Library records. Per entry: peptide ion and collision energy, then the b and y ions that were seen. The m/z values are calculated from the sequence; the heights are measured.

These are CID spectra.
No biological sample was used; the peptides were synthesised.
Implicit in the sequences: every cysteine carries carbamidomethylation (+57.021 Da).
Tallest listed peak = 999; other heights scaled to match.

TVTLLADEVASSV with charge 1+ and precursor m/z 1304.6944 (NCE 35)
415.26,6 (b4)
528.34,28 (b5)
591.30,11 (y6)
599.38,63 (b6)
706.33,32 (y7)
714.40,84 (b7)
777.36,48 (y8)
843.45,263 (b8)
890.45,42 (y9)
942.51,770 (b9)
1003.53,33 (y10)
1013.55,999 (b10)
1100.58,766 (b11)
1104.58,56 (y11)
1187.62,422 (b12)
1203.65,4 (y12)

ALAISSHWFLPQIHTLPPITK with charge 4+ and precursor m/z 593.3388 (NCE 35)
185.13,119 (b2)
248.16,2 (y2)
256.17,89 (b3)
278.18,1 (y5++)
369.25,47 (b4)
385.24,1 (y7++)
415.58,36 (y11+++)
433.73,4 (b8++)
453.77,14 (y8++)
456.28,12 (b5)
458.30,2 (y4)
502.30,2 (y13+++)
543.31,11 (b6)
555.35,17 (y5)
563.81,109 (b10++)
564.33,109 (y14+++)
568.31,3 (b15+++)
606.00,3 (b16+++)
612.33,4 (b11++)
622.87,325 (y11++)
668.43,999 (y6)
670.70,9 (b18+++)
676.36,1 (b12++)
679.41,67 (y12++)
680.37,33 (b7)
708.40,2 (b19+++)
729.41,3 (y19+++)
732.90,6 (b13++)
742.08,2 (b20+++)
769.48,7 (y7)
801.43,1 (b14++)
845.99,22 (y14++)
866.45,5 (b8)
906.54,4 (y8)
908.50,2 (b16++)
914.52,1 (y15++)
1001.55,4 (y17++)
1013.52,26 (b9)
1019.62,1 (y9)
1126.60,7 (b10)
1147.68,1 (y10)

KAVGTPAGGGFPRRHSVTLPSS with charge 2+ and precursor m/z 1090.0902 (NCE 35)
356.23,8 (b4)
403.22,48 (y4)
457.28,114 (b5)
472.25,5 (b11++)
504.27,5 (y5)
554.33,77 (b6)
603.33,11 (y6)
676.88,45 (b14++)
682.39,69 (b8)
690.37,18 (y7)
745.41,99 (b15++)
749.40,62 (y14++)
796.43,77 (b10)
813.43,95 (y16++)
827.43,224 (y8)
838.46,193 (b17++)
861.96,317 (y17++)
912.48,104 (y18++)
940.99,307 (y19++)
943.50,131 (b11)
945.53,527 (b19++)
983.53,380 (y9)
990.52,212 (y20++)
994.05,184 (b20++)
1026.04,242 (y21++)
1037.57,999 (b21++)
1040.55,105 (b12)
1139.63,27 (y10)
1196.65,239 (b13)
1236.68,225 (y11)
1352.75,212 (b14)
1383.75,37 (y12)
1440.77,36 (y13)
1489.81,16 (b15)
1497.79,40 (y14)
1554.81,28 (y15)
1625.85,8 (y16)
1675.91,28 (b17)
1722.90,45 (y17)
1776.96,14 (b18)
1880.97,3 (y19)

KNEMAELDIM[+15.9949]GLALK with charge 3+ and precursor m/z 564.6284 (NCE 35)
166.12,1 (y3++)
243.15,22 (b2)
251.17,12 (y5++)
252.12,3 (b4++)
260.20,114 (y2)
324.69,44 (y6++)
331.23,294 (y3)
352.16,34 (b6++)
372.19,15 (b3)
381.23,240 (y7++)
408.70,139 (b7++)
438.75,216 (y8++)
444.32,52 (y4)
466.21,261 (b8++)
495.29,245 (y9++)
501.34,551 (y5)
503.23,73 (b4)
522.76,391 (b9++)
559.81,5 (y10++)
574.27,107 (b5)
595.33,31 (y11++)
596.27,533 (b10++)
624.78,71 (b11++)
648.37,602 (y6)
660.85,48 (y12++)
681.33,425 (b12++)
703.31,413 (b6)
716.84,341 (b13++)
725.37,66 (y13++)
761.46,206 (y7)
773.39,999 (b14++)
782.39,58 (y14++)
816.39,119 (b7)
876.49,319 (y8)
931.42,280 (b8)
989.57,41 (y9)
1044.50,29 (b9)
1118.61,2 (y10)
1191.54,3 (b10)
1248.56,1 (b11)
1320.69,1 (y12)
1432.68,1 (b13)

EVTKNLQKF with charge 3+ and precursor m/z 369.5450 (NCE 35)
166.09,97 (y1)
211.62,44 (y3++)
229.12,17 (b2)
268.17,160 (y4++)
286.66,14 (b5++)
294.18,91 (y2)
325.19,86 (y5++)
330.17,5 (b3)
389.23,440 (y6++)
407.23,2 (b7++)
422.24,999 (y3)
439.76,434 (y7++)
458.26,1 (b4)
471.27,22 (b8++)
489.29,9 (y8++)
535.32,33 (y4)
572.30,13 (b5)
649.37,8 (y5)
685.39,3 (b6)
813.45,1 (b7)

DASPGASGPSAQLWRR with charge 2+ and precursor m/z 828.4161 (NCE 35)
274.10,4 (b3)
331.22,4 (y2)
428.18,6 (b5)
499.21,7 (b6)
507.29,9 (y8++)
517.30,6 (y3)
535.80,14 (y9++)
579.31,12 (y10++)
586.25,3 (b7)
614.83,13 (y11++)
630.38,3 (y4)
643.34,14 (y12++)
691.87,98 (y13++)
735.38,53 (y14++)
740.32,10 (b9)
741.36,17 (b15++)
758.44,13 (y5)
770.90,999 (y15++)
898.39,1 (b11)
916.51,3 (y7)
1013.56,8 (y8)
1026.45,9 (b12)
1070.59,4 (y9)
1139.53,4 (b13)
1157.62,6 (y10)
1228.65,5 (y11)
1285.68,1 (y12)
1325.61,2 (b14)
1382.73,1 (y13)
1469.76,2 (y14)
1481.71,26 (b15)

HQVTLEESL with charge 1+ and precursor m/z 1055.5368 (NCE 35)
348.18,8 (y3)
365.19,113 (b3)
466.24,73 (b4)
477.22,11 (y4)
579.32,241 (b5)
590.30,17 (y5)
691.35,49 (y6)
708.37,572 (b6)
790.42,112 (y7)
837.41,999 (b7)
918.48,90 (y8)
924.44,712 (b8)

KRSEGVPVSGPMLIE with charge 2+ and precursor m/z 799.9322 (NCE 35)
261.14,20 (y2)
285.20,9 (b2)
372.24,19 (b3)
374.23,21 (y3)
427.25,10 (b8++)
499.27,9 (b10++)
501.28,24 (b4)
505.27,4 (y4)
547.80,9 (b11++)
558.30,20 (b5)
602.32,27 (y5)
613.32,267 (b12++)
657.37,289 (b6)
659.34,35 (y6)
669.86,552 (b13++)
726.41,999 (b14++)
735.88,122 (y14++)
746.38,63 (y7)
754.42,46 (b7)
845.44,7 (y8)
853.49,117 (b8)
940.52,43 (b9)
942.50,212 (y9)
997.54,43 (b10)
1041.56,7 (y10)
1094.60,10 (b11)
1098.59,16 (y11)
1225.64,64 (b12)
1227.63,12 (y12)
1314.66,7 (y13)
1338.72,33 (b13)
1451.80,6 (b14)
1470.76,15 (y14)

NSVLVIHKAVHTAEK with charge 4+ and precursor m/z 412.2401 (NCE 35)
147.11,11 (y1)
174.10,36 (y3++)
202.08,87 (b2)
224.62,8 (y4++)
252.47,2 (y7+++)
276.16,3 (y2)
293.15,6 (y5++)
295.17,3 (y8+++)
297.85,3 (b8+++)
301.15,62 (b3)
321.53,1 (b9+++)
340.86,21 (y9+++)
342.69,4 (y6++)
347.19,8 (y3)
354.55,3 (b10+++)
378.21,29 (y7++)
378.55,29 (y10+++)
400.24,31 (b11+++)
442.25,17 (y8++)
446.27,2 (b8++)
448.24,26 (y4)
449.27,778 (y12+++)
457.60,4 (b13+++)
481.79,3 (b9++)
482.29,999 (y13+++)
500.62,46 (b14+++)
510.78,29 (y9++)
511.30,266 (y14+++)
513.30,6 (b5)
531.33,13 (b10++)
567.32,36 (y10++)
585.30,7 (y5)
599.86,5 (b11++)
616.86,64 (y11++)
626.39,1 (b6)
650.38,15 (b12++)
673.40,29 (y12++)
684.37,6 (y6)
685.90,2 (b13++)
722.94,1 (y13++)
755.40,5 (y7)
763.45,1 (b7)
883.50,1 (y8)

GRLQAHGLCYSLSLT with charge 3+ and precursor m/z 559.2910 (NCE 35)
164.11,1 (b3++)
214.13,3 (b2)
228.14,5 (b4++)
233.15,36 (y2)
320.18,14 (y3)
327.21,3 (b3)
332.19,66 (b6++)
360.70,24 (b7++)
417.24,35 (b8++)
433.27,8 (y4)
455.27,8 (b4)
497.26,44 (b9++)
520.30,229 (y5)
526.31,19 (b5)
578.79,33 (b10++)
611.30,1 (y11++)
622.30,53 (b11++)
663.37,23 (b6)
675.33,1 (y12++)
678.85,229 (b12++)
683.36,6 (y6)
722.36,506 (b13++)
778.90,999 (b14++)
833.47,7 (b8)
843.39,3 (y7)
993.50,1 (b9)
1013.50,2 (y9)
1156.57,1 (b10)
1243.60,1 (b11)